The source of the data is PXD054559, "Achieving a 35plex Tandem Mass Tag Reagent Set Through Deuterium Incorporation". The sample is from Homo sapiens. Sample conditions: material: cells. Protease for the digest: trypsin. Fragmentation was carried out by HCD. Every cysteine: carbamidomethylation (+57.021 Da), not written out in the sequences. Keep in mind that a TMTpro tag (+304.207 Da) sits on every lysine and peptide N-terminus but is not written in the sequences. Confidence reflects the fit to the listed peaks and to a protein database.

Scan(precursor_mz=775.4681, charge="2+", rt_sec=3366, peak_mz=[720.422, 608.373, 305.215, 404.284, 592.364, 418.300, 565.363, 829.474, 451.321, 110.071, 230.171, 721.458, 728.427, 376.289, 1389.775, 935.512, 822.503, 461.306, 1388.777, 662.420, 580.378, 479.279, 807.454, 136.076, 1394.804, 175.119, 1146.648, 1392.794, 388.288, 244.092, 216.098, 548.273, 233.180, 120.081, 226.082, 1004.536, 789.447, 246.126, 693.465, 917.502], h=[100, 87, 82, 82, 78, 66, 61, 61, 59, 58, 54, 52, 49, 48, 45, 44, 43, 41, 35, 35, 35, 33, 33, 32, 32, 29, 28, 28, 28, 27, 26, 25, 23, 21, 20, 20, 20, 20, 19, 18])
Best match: VGFITYNK, probability 99%
Modifications: only the fixed ones
Chemical formula: C61[13C]14H118N12[15N]4O18
Share of listed intensity explained: 47%
Bond coverage: 7 of 7
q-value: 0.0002
Taxon: Homo sapiens
Observed mass: 1548.922 Da
Stretches of unproven order: none
Fragment matches: F immonium = 120.081, Y immonium = 136.076, whole tag = 305.215, a1 = 376.289, b1 = 404.284, y1 = 451.321, b2 = 461.306, y2 = 565.363, a3 = 580.378, b3 = 608.373, a4 = 693.465, b4 = 721.458, y3 = 728.427, b5 = 822.503, y4 = 829.474, y7 = 1146.648